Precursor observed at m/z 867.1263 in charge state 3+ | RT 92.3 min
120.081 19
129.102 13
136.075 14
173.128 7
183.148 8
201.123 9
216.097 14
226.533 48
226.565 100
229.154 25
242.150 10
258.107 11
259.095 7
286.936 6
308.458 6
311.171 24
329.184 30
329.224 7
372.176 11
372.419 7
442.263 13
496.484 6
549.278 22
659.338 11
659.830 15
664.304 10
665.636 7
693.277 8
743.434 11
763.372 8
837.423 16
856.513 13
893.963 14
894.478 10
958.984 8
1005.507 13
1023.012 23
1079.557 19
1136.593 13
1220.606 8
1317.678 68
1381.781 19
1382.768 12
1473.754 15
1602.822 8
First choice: LSQLIEELAEGVPSKEIVDNYPR
Confidence in the match: 0.99
Close rivals: none
Modifications: none | Molecular formula: C115H187N29O39 | Explained intensity: 51% | Protein: Phenylalanine--tRNA ligase beta subunit (pheT, A0ABX5QRP1) | Location: 371-393 | Measured neutral mass: 2598.357 Da
Marked peaks:
ion	m/z
y11	1317.678
b3	329.184
b3-H2O	311.171
y18++	1023.012
y4	549.278
y19++	1079.557
y15++	837.423
y13	1473.754
int. SQ	216.097
y16++	893.963
immonium Y	136.075
b4	442.263
y8	1005.507
int. AEG	258.107
y11++	659.338
int. IEE	372.176
y5	664.304
int. QL	242.150
b2	201.123
y10	1220.606
y6	763.372
y14	1602.822
a2	173.128

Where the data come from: The biological source of the sample is Fervidobacterium changbaicum. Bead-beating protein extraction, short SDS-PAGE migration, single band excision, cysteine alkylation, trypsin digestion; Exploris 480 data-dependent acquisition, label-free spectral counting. The protease used was trypsin. Acquired on Orbitrap Exploris 480.